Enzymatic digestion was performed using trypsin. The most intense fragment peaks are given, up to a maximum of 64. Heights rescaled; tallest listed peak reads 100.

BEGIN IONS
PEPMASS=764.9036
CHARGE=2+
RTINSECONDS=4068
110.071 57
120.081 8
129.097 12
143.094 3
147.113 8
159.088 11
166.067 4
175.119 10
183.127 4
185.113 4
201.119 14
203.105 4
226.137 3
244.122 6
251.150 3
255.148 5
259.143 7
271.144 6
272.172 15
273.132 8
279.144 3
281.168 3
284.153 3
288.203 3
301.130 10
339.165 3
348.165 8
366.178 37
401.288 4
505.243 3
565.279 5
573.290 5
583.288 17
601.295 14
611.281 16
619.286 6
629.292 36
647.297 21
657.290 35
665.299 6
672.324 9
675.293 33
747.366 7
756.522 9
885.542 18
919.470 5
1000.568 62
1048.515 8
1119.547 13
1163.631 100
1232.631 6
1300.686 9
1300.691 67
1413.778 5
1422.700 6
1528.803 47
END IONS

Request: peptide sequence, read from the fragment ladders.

The precursor sits at m/z 764.9036 with charge 2+, so the neutral mass is 1527.793 Da.

Take water plus a proton (19.018) as the start and read the y series from the C-terminus:
y1 175.119: +156.101 = R
y2 288.203: +113.084 = L/I
y3 401.288: +113.085 = L/I
y 885.542: +484.254 = residues not identified by this step
y 1000.568: +115.026 = D
y 1163.631: +163.063 = Y
y 1300.691: +137.060 = H
y 1413.778: +113.087 = L/I
Whole peptide (MH+) minus the last y ion: 115.02 = D

Together the steps give DLHYD<gap 484.254>LLR, with each open stretch written as its mass. Read L as L or I.

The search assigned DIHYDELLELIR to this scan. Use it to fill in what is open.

484.254 Da is ELLE, whose residues add up to 484.253.
Its calculated mass is 1527.793 Da, and the precursor gives 1527.793.

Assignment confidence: 0.99
Fragment annotation: 175.119 is y1 | 288.203 is y2 | 401.288 is y3 | 885.542 is y7 | 1000.568 is y8 | 1163.631 is y9 | 1300.691 is y10 | 1413.778 is y11 | 366.178 is b3 | 348.165 is b3-H2O | 1528.803 is prec | 251.150 is internal-IH | 301.130 is internal-HY | 110.071 is Imm-H